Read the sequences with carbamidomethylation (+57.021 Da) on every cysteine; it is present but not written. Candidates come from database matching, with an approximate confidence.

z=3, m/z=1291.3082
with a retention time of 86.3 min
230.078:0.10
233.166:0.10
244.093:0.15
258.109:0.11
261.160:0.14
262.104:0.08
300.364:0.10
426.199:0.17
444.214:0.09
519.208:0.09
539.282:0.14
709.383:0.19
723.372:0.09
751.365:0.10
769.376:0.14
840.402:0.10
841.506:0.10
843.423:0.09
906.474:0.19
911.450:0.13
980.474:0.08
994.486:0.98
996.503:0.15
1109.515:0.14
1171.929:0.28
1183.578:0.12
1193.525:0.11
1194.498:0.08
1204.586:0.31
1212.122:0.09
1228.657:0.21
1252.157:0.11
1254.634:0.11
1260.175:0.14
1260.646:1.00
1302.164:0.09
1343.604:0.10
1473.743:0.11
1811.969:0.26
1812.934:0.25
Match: IFPPETSASVAAT[Phospho]PPPSTASAPAAVNSSASADK[Label:2H(4)]PLSNM[Oxidation]K[Label:2H(4)]
P(correct): 0.50
Could also be: IFPPETSAS[Phospho]VAATPPPSTASAPAAVNSSASADK[Label:2H(4)]PLSNM[Oxidation]K[Label:2H(4)] (0.05)
Positional isomers that this scan does not fully resolve.
Neutral mass: 3870.903 Da
Fragment assignments, assuming the first:
mz,ion
233.166,a2
261.160,b2
709.383,y6
841.506,y7
843.423,b8
906.474,y18^2
1204.586,y37^3
1212.122,y25^2
1254.634,b13-98
1260.646,y26^2
1302.164,y27-98^2
1473.743,y14

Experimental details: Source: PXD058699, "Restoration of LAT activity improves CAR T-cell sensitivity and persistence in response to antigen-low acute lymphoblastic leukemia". The sample derives from Homo sapiens. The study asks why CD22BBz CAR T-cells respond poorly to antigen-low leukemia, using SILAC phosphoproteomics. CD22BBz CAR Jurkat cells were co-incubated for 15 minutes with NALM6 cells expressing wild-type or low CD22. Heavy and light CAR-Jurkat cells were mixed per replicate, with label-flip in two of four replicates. Sample details: strain: Jurkat (CD22BBz CAR clone) co-incubated with NALM6; material: cells; time: 15 min co-incubation; extract: phosphopeptides (TiO2 and Fe-NTA enrichment); fraction: high pH fraction 6. The peptides come from proteins digested with trypsin. Which instrument and fragmentation? Q Exactive HF-X and HCD.